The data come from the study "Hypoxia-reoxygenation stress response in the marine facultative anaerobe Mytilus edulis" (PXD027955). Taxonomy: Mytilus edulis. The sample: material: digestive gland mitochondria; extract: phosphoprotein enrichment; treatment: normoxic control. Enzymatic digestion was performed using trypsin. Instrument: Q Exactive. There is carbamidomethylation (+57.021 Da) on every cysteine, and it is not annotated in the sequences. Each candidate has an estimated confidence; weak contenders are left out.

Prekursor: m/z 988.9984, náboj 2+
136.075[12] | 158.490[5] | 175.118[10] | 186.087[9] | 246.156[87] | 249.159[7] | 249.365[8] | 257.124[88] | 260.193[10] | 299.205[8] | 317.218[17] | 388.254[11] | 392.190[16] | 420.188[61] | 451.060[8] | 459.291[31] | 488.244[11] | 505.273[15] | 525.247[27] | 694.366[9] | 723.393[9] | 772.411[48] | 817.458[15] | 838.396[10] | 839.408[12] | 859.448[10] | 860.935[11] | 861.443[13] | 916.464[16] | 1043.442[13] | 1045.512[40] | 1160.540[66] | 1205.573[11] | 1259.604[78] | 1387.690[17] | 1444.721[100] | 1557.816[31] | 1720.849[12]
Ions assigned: y2 +LK 260.193, y3 +G 317.218, y4 +A 388.254, y5 +A 459.291, y8 +PSE 772.411, y9 +S 859.448, y10 +G 916.464, y11 +E 1045.512, y12 +D 1160.540, y13 +V 1259.604, y14 +K 1387.690, y15 +G 1444.721, y16 +I 1557.816, y17 +Y 1720.849, y17^2 860.935, b3 +AGQ 257.124, b4 +Y 420.188, b8 817.458, b12 1205.573, y3-H2O 299.205, a4 392.190, int(GQ) 186.087, imm(Y) 136.075, y17^2 isotope 861.443
ID: AGQYIGKVDEGSPSEAAGLK
Confidence: 0.99
Close rivals: none
PTMs: none | Formula: C85H137N23O31 | Theoretical neutral mass: 1975.9851 Da | Explained intensity: 76% | Backbone bonds with an ion: 14 of 19 | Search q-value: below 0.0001 | Precursor neutral mass: 1975.982 Da | Residues whose order the peaks leave open: A1-Q3, P13-E15, L19-K20